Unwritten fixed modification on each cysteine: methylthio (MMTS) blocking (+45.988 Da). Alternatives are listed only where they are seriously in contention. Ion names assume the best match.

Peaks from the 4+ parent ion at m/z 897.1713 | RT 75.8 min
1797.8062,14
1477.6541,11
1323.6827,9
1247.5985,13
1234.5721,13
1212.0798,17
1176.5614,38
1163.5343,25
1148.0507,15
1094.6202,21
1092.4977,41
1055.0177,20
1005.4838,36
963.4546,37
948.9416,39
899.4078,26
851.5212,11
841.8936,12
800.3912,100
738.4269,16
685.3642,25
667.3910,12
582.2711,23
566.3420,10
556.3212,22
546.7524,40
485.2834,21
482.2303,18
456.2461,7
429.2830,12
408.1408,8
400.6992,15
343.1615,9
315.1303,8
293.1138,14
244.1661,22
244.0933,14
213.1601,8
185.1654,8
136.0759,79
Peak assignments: 244.17 is y(2) +PK; 429.28 is y(4) +GK; 566.34 is y(5) +H; 667.39 is y(6) +T; 738.43 is y(7) +A; 1094.62 is y(10) +GWL; 1323.68 is y(12) +ND; 841.89 is y(15)²⁺ +DED; 1797.81 is y(16) +D; 899.41 is y(16)²⁺; 948.94 is y(17)²⁺ +V; 1005.48 is y(18)²⁺ +L; 1055.02 is y(19)²⁺ +V; 1148.05 is y(21)²⁺ +GE; 1176.56 is y(22)²⁺ +G; 1212.08 is y(23)²⁺ +A; 1247.60 is y(24)²⁺ +A; 485.28 is b(5); 556.32 is b(6) +A; 685.36 is b(7) +E; 800.39 is b(8) +D; 400.70 is b(8)²⁺; 963.45 is b(9) +Y; 482.23 is b(9)²⁺; 1092.50 is b(10) +E; 546.75 is b(10)²⁺; 1163.53 is b(11) +A; 582.27 is b(11)²⁺; 1234.57 is b(12) +A; 1477.65 is b(15) +GGE; 185.17 is internal VL-CO; 213.16 is internal VL; 244.09 is internal GGE; 293.11 is internal YE; 315.13 is internal AGGE; 343.16 is internal GGEV; 408.14 is internal EDY; 136.08 is imm. Y
Ranked matches:
- RAASVAEDYEAAGGEVLVDDEDNDGWLATHGKPK 99%
PTMs: none | Formula: C153H233N43O57 | Precursor error: -2.6 ppm | Explained intensity: 98% | Cleavages seen: 21 of 33 | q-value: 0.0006 | Measured neutral mass: 3584.656 Da | Residues whose order the peaks leave open: R1-V5, G14-E15, D20-D22, N23-D24, G25-L27, G31-K32, P33-K34

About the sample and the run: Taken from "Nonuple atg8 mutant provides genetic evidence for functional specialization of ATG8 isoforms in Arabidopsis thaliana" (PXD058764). The sample was taken from Arabidopsis thaliana. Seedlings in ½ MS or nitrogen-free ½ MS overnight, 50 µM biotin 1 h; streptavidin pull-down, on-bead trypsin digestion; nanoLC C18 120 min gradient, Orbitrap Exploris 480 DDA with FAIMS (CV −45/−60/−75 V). Recorded for this sample: strain: Col-0; material: seedlings, 7-day-old; extract: streptavidin pull-down of biotinylated proteins, on-bead trypsin digest. The proteins underwent trypsin digestion. These are HCD spectra acquired on Orbitrap Exploris 480.